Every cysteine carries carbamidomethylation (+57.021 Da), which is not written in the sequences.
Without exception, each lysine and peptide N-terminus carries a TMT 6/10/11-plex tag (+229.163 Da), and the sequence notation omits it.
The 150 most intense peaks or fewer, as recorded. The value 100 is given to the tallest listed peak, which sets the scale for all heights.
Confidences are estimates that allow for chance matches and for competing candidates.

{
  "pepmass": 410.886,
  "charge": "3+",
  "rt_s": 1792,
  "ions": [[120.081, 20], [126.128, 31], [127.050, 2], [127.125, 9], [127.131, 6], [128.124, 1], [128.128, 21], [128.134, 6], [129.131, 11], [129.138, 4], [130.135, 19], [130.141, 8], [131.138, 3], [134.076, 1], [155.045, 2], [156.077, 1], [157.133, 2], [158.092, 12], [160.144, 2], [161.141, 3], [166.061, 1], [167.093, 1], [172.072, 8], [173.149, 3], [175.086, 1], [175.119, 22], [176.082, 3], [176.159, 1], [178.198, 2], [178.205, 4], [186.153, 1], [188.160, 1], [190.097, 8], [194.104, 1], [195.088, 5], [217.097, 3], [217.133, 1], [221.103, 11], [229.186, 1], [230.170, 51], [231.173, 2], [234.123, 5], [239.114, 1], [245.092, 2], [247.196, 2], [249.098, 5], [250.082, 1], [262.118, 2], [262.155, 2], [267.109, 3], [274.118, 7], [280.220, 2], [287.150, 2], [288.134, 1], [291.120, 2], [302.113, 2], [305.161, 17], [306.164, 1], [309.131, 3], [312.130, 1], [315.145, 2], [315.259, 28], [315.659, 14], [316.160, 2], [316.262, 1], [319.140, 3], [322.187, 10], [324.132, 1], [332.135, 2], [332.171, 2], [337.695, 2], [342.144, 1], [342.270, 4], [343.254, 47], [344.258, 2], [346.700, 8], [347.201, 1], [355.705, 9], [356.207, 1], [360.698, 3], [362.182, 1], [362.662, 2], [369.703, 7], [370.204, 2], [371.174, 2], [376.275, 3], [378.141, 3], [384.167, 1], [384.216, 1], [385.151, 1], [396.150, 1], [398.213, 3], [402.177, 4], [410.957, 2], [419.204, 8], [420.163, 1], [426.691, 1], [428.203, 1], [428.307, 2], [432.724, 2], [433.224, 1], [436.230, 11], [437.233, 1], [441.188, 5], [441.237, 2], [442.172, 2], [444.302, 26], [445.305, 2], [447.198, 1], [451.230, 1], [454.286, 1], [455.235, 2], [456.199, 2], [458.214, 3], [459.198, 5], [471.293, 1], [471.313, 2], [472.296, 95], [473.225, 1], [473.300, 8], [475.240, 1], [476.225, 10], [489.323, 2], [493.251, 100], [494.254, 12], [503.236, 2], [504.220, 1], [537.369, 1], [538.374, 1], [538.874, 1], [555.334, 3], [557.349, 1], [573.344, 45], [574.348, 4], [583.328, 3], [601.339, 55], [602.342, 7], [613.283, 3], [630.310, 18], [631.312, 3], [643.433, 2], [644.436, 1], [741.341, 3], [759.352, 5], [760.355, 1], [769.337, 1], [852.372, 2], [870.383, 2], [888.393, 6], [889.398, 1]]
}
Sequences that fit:
1. IEEHGNFR 0.99
Modified residues: only the fixed ones
Elemental formula: C51[13C]4H84N15[15N]O16
Calculated mass: 1229.6356 Da
Share of listed intensity explained: 83%
Bond coverage: 7 of 7
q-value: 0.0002
Observed mass: 1229.636 Da
Order taken from the database: none
Fragment matches: 120.081: imm. F, 126.128: tag reporter, 127.125: tag reporter, 127.131: tag reporter, 128.124: tag reporter, 128.128: tag reporter, 128.134: tag reporter, 129.131: tag reporter, 129.138: tag reporter, 130.135: tag reporter, 130.141: tag reporter, 131.138: tag reporter, 158.092: y(1)-17, 167.093: internal HG-28, 172.072: internal GN, 175.119: y(1), 195.088: internal HG, 230.170: intact tag, 231.173: intact tag+i, 234.123: internal NF-28, 239.114: internal EH-28, 249.098: internal EH-18, 262.118: internal NF, 267.109: internal EH, 305.161: y(2)-17, 306.164: y(2)-17+i, 309.131: internal HGN, 315.259: a(1), 315.659: y(5)^2, 316.160: y(5)^2+i, 316.262: a(1)+i, 319.140: internal GNF, 322.187: y(2), 324.132: internal EHG, 343.254: b(1), 344.258: b(1)+i, 360.698: b(4)-18^2, 369.703: b(4)^2, 370.204: b(4)^2+i, 371.174: y(6)-18^2, 378.141: internal EEH-18, 396.150: internal EEH, 398.213: b(5)^2, 419.204: y(3)-17, 436.230: y(3), 437.233: y(3)+i, 444.302: a(2), 445.305: a(2)+i, 454.286: b(2)-18, 455.235: b(6)^2, 456.199: internal HGNF, 472.296: b(2), 473.300: b(2)+i, 475.240: y(4)-18, 476.225: y(4)-17, 493.251: y(4), 494.254: y(4)+i, 573.344: a(3), 574.348: a(3)+i, 583.328: b(3)-18, 601.339: b(3), 602.342: b(3)+i, 613.283: y(5)-17, 630.310: y(5), 631.312: y(5)+i, 741.341: y(6)-18, 759.352: y(6), 760.355: y(6)+i, 870.383: y(7)-18, 888.393: y(7), 889.398: y(7)+i

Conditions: Sampled organism(s): Mus musculus. Digestion of the proteins employed trypsin. Instrument: Orbitrap Fusion Lumos; fragmentation: HCD.